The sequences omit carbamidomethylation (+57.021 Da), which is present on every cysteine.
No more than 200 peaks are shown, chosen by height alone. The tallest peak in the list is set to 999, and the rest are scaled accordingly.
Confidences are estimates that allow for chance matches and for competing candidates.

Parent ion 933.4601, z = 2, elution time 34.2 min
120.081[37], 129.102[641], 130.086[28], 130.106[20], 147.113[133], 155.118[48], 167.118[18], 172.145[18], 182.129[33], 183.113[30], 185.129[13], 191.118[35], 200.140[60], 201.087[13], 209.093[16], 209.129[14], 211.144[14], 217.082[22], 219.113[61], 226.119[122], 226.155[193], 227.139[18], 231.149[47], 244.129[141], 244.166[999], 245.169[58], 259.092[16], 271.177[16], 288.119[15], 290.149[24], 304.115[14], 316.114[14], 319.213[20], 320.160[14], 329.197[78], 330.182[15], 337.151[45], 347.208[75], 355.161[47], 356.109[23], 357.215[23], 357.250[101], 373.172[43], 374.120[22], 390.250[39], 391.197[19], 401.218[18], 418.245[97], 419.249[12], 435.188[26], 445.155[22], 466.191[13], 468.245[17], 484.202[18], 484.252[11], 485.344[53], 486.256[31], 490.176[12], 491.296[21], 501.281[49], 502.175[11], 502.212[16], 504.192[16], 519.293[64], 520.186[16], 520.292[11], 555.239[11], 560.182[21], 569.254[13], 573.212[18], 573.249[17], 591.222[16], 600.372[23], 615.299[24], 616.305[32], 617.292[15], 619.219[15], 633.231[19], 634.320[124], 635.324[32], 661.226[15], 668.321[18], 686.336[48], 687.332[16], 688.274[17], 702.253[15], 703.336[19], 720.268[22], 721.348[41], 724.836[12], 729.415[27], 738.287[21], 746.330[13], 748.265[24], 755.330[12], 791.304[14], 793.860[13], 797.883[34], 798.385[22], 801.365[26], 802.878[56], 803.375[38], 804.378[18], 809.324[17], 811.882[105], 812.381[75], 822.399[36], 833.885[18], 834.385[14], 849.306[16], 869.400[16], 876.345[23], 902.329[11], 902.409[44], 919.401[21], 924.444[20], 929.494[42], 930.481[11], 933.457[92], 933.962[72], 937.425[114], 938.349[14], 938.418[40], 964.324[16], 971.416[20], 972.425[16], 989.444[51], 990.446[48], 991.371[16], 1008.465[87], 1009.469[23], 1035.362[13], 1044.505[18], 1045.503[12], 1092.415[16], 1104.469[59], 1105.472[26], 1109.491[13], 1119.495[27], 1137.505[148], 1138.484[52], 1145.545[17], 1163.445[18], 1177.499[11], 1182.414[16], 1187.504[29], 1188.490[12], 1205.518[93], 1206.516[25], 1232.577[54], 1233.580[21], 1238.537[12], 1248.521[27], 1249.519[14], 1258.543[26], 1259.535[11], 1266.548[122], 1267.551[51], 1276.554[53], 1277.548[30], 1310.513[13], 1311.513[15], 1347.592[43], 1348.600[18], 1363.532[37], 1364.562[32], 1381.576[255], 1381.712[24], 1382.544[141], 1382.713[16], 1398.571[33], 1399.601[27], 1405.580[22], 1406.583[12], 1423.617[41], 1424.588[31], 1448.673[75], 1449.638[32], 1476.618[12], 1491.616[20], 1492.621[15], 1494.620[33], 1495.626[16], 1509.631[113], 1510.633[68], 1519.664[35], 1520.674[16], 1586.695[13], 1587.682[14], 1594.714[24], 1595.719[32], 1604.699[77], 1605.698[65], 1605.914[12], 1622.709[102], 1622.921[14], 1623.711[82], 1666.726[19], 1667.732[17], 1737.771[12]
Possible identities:
#1 KAFATDSTDAEEDKIPK - 99%
Molecular formula: C80H128N20O31; Theoretical neutral mass: 1864.9054 Da; Matched intensity: 61%; Protein match: S-arrestin (SAG, P10523); Protein positions: 154-170; Protein's organism: Homo sapiens; Precursor neutral mass: 1864.906 Da; Order not fixed by the main ion series: K1-A2
Identified fragments:
147.113,y1 +K
244.166,y2 +P
357.250,y3 +I
485.344,y4 +K
600.372,y5 +D
729.415,y6 +E
929.494,y8 +AE
1448.673,y13
724.836,y13^2
200.140,b2 +KA
347.208,b3 +F
418.245,b4 +A
519.293,b5 +T
634.320,b6 +D
721.348,b7 +S
822.399,b8 +T
937.425,b9 +D
1008.465,b10 +A
1137.505,b11 +E
569.254,b11^2
1266.548,b12 +E
1381.576,b13 +D
811.882,b15^2 +KI
129.102,y1-H2O
130.086,y1-NH3
226.155,y2-H2O
227.139,y2-NH3
182.129,b2-H2O
183.113,b2-NH3
329.197,b3-H2O
330.182,b3-NH3
401.218,b4-NH3
501.281,b5-H2O
616.305,b6-H2O
617.292,b6-NH3
703.336,b7-H2O
1119.495,b11-H2O
746.330,b14-H2O^2
802.878,b15-H2O^2
172.145,a2
319.213,a3
390.250,a4
491.296,a5
933.457,p^2
191.118,internal AF-CO
201.087,internal AE
211.144,internal IP
217.082,internal TD
219.113,internal AF
244.129,internal DK
259.092,internal EE
288.119,internal ATD
290.149,internal AFA
304.115,internal TDS
316.114,internal DAE
320.160,internal FAT
355.161,internal EDK-H2O
356.109,internal EED-H2O
357.215,internal DKI
373.172,internal EDK
374.120,internal EED
391.197,internal AFAT
435.188,internal FATD
445.155,internal DAEE
486.256,internal EDKI
502.212,internal EEDK
120.081,imm F
130.106,y1-H2O+i
245.169,y2+i
419.249,b4+i
520.292,b5+i
635.324,b6+i
803.375,b15-H2O^2+i
812.381,b15^2+i
933.962,p^2+i
1009.469,b10+i
1267.551,b12+i

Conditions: The sample analysed here came from Homo sapiens. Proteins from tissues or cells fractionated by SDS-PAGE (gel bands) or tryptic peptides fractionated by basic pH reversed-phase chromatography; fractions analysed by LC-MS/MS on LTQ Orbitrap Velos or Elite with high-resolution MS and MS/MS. Sample details: clinical group: histologically normal; time: adult; material: retina; extract: SDS-PAGE gel protein fractionation; method: gel fractionation, LTQ Orbitrap Elite; fraction: 14. Precursor fragmentation: HCD.